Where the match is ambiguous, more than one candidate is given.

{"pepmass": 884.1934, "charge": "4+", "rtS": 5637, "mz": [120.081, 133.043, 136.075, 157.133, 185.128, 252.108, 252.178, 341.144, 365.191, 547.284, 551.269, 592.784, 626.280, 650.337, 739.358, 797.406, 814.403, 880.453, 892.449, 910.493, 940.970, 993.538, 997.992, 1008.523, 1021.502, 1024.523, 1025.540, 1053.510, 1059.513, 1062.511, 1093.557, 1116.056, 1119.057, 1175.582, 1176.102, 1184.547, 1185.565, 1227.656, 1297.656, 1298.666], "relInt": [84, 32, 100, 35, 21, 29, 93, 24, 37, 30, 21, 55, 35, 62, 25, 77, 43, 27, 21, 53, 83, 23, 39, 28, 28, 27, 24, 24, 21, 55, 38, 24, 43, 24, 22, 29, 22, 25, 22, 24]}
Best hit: NHIWVFINC[Carbamidomethyl]LIENPTFDSQTKENM[Oxidation]TLQPK, 0.90
Modified residues: carbamidomethylation on C9 and oxidation on M24 | Formula: C157H241N41O48S2 | Share of listed intensity explained: 55% | Species: Homo sapiens | Measured neutral mass: 3532.744 Da
Fragment assignments: 120.08 is imm F, 940.97 is y16^2, 797.41 is b6, 650.34 is b5, 1062.51 is y18^2, 592.78 is b9^2, 910.49 is b7, 1119.06 is y19^2, 997.99 is y17^2, 365.19 is b3, 133.04 is imm C(cam), 252.11 is b2, 1184.55 is b9, 1024.52 is b8, 1175.58 is y20^2, 1298.67 is b10 13C, 341.14 is internal-ENP, 1053.51 is y18-H2O^2, 1297.66 is b10, 551.27 is b4

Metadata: Organism of origin: Homo sapiens. Conditions of this sample: extract: whole proteome; method: triplex SILAC (light/medium/heavy), basic reversed-phase fractionation, Q Exactive; silac mix: light lenalidomide 1 uM, medium lenalidomide 10 uM, heavy DMSO; fraction: 14. The protease used was trypsin. Fragmentation used: HCD.